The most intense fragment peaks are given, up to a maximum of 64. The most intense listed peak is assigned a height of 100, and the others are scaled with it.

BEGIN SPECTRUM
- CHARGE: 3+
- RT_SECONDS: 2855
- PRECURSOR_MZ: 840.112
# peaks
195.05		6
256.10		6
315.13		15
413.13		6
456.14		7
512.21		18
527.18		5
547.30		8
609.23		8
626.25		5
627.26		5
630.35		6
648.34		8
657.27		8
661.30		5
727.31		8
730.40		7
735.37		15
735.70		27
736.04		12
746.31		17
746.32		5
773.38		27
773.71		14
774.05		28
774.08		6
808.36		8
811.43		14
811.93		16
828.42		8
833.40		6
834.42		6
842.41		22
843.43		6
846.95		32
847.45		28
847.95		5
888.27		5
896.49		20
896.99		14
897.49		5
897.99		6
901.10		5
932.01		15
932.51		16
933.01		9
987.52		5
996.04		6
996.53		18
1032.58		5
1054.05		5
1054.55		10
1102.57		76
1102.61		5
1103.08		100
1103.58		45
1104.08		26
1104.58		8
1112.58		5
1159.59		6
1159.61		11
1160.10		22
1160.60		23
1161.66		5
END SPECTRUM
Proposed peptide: SINPDEAVAYGAAVQASILTGQKSK
Reliability: 99%
Modified residues: none
Intensity explained: 38%
Cleavages seen: 12 of 24
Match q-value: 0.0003
Protein match: Heat shock protein 70 (Q6WGI4)
Location: 345-369
Order not shown by the fragments: S1-I2, Y10-V14, A16-L19, G21-K25
Peak annotations: 1103.08 y22^2+; 846.95 y17^2+; 773.38 y23^3+; 1160.60 y11; 1160.10 y23^2+; 896.49 y18^2+; 996.53 y20^2+; 932.51 y19^2+; 811.93 y16^2+; 315.13 b3; 1054.55 y21^2+; 727.31 b7; 547.30 y5; 648.34 y6; 808.36 b8-H2O; 1161.66 y11 isotope; 1032.58 y10; 527.18 b5

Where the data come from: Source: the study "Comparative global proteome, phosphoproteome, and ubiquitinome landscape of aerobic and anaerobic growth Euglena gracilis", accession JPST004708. Material from Euglena gracilis was analysed. The sample: strain: NIES-48; material: cells; treatment: anaerobic (sealed, dark, no shaking, 2 days); medium: nitrogen-free modified Cramer-Myers medium pH 3.5; extract: K-epsilon-GG ubiquitin remnant peptide enrichment; method: timsTOF HT, 60 min gradient, DDA. Digestion protease: trypsin. Fragment m/z values are accurate only to about 0.5.